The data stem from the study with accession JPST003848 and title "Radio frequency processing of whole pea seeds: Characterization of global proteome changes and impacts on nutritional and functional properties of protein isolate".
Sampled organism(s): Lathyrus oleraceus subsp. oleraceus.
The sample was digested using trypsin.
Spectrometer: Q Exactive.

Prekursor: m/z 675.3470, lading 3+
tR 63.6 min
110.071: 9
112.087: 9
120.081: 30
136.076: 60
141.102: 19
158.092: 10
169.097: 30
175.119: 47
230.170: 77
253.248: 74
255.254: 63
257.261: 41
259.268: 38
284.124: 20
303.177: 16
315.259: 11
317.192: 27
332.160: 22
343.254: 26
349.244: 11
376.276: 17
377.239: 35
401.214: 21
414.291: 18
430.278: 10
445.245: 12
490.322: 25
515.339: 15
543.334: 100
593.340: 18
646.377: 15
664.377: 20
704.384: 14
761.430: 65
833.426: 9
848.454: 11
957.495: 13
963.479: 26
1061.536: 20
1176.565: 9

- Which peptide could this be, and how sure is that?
  [TMT6plex]-FIWGDDVEEFRPER, 90%

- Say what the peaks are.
  175.119 [y1+ +R], 401.214 [y3+ +PE], 704.384 [y5+ +FR], 833.426 [y6+ +E], 1061.536 [y8+ +VE], 1176.565 [y9+ +D], 377.239 [b1+ +[TMT6plex]-F], 490.322 [b2+ +I], 848.454 [b5+ +WGD], 963.479 [b6+ +D], 158.092 [y1-NH3+], 349.244 [a1+], 112.087 [imm(R-NH3)], 120.081 [imm(F)], 230.170 [intact tag]
Probably mixed in: [TMT6plex]-LAEMPADSGYPAYLAAR [z=3] - 317.192 [y3+], 414.291 [b2+], 430.278 [y4+], 543.334 [b3+], 593.340 [y5+], 664.377 [y6+], 761.430 [y7+], 957.495 [b7+]